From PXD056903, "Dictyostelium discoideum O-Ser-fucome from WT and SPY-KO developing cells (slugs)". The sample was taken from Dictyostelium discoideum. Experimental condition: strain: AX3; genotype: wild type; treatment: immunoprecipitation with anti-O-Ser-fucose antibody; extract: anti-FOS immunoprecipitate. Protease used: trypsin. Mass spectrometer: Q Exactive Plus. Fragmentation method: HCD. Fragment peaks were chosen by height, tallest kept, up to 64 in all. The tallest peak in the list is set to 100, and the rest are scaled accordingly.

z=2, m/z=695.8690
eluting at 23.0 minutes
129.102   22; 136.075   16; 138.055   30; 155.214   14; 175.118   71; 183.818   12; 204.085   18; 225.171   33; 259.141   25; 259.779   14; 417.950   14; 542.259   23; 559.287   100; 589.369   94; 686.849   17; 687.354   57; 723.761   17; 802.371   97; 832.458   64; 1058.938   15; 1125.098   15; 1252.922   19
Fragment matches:
m/z 175.12: y1 +R
m/z 589.37: y5
m/z 832.46: y7 +QD
m/z 559.29: b5
m/z 687.35: b6 +Q
m/z 802.37: b7 +D
m/z 259.14: y2-NH3
m/z 542.26: b5-NH3
Match: RLSSDQDISLTR
Certainty: 90%
PTMs: none; Elemental formula: C56H99N19O22; Theoretical neutral mass: 1389.7212 Da; Precursor mass error: +1.6 ppm; Cleavages seen: 4 of 11; Protein: Uncharacterized transmembrane protein SSD449 (DDB_G0285345, Q54ND0); Protein positions: 29-40; Species: Dictyostelium discoideum; Measured neutral mass: 1389.723 Da; Order taken from the database: R1-D5, I8-T11